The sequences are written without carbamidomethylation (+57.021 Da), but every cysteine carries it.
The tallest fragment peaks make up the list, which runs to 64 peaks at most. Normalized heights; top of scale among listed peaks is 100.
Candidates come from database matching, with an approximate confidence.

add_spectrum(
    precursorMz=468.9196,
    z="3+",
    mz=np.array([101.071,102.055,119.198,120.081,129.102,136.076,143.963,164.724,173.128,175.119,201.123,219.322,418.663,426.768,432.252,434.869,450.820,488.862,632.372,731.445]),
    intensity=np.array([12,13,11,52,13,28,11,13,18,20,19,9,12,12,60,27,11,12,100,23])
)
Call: SGQSQVSVSLSGIR (probable)
Modified residues: none
Formula: C57H101N19O22
Calculated monoisotopic mass: 1403.7369 Da
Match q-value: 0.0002
Source protein: Polysaccharide export protein (Fjoh_0353, A5FN31)
Protein positions: 221-234
Species: Flavobacterium johnsoniae
Peak assignments: {"101.071": "Imm-Q", "173.128": "int. SL-CO", "175.119": "y1", "201.123": "int. SL", "432.252": "y4", "632.372": "y6", "731.445": "y7"}

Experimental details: Sample: Flavobacterium johnsoniae. Conditions of this sample: strain: CJ1827 (streptomycin-resistant derivative of ATCC 17061); material: cell lysate; medium: Casitone Yeast Extract (CYE); extract: anti-GFP co-immunoprecipitation after DSSO cross-linking. Proteolysis: trypsin. Tandem mass spectra were obtained on Q Exactive Plus. The peak lists were processed by MaxQuant, which moves fragments of known charge to their 1+ m/z.